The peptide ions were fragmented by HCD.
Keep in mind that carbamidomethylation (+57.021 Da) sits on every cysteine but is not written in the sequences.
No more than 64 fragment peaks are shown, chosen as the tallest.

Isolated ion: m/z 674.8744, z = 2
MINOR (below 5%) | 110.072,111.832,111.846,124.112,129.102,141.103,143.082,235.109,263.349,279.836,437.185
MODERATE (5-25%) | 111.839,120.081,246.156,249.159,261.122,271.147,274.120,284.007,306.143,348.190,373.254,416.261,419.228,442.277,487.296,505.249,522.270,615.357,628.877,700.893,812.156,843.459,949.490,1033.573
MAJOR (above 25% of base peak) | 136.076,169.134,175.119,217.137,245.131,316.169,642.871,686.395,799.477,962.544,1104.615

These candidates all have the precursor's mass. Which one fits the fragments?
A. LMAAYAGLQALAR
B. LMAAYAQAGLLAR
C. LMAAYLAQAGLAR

Best fit: C
For the b and y ions, the match counts are 8 for A, 8 for B and 12 for C.

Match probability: 99%
Explained peaks: y1 (175.119); y2 (246.156); y4 (416.261); y5 (487.296); y6 (615.357); y7 (686.395); y8 (799.477); y9 (962.544); y10 (1033.573); y11 (1104.615); b2 (245.131); b3 (316.169); a2 (217.137); internal AA (143.082); internal AY (235.109); internal MAA (274.120); internal AAY (306.143); internal AYL (348.190); internal AAYL (419.228); internal MAAY (437.185); immonium Y (136.076)